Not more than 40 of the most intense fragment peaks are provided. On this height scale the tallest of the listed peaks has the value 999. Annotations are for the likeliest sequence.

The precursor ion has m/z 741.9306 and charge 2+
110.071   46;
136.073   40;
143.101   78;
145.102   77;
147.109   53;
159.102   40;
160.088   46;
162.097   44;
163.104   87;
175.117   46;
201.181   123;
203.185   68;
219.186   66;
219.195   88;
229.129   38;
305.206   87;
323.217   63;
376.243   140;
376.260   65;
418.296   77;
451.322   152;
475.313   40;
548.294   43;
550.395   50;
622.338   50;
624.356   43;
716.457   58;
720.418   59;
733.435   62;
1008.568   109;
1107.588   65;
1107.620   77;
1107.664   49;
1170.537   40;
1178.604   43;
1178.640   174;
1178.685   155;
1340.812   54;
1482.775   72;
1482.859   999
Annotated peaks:
| m/z | ion |
|---|---|
| 175.117 | y1 +R |
| 622.338 | y5 |
| 1107.620 | y10 |
| 376.243 | b1 +[iTRAQ8plex]-A |
| 475.313 | b2 +V |
| 136.073 | imm Y |
Leading candidate: [iTRAQ8plex]-AVTTAIQVGYR (90%)
Formula: C59[13C]7H111N18[15N]O19
Error: -2.9 ppm
Matched intensity: 10%
Cleavages seen: 4 of 10
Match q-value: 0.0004
Precursor neutral mass: 1481.847 Da
Order not fixed by the main ion series: T3-I6, Q7-Y10

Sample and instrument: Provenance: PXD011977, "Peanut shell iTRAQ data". The sample is from Arachis hypogaea. Recorded for this sample: run type: fraction series; material: shell; extract: high-pH reversed-phase peptide fraction; itraq channels: mixed treatment conditions. Protease: trypsin. Acquired on TripleTOF 5600.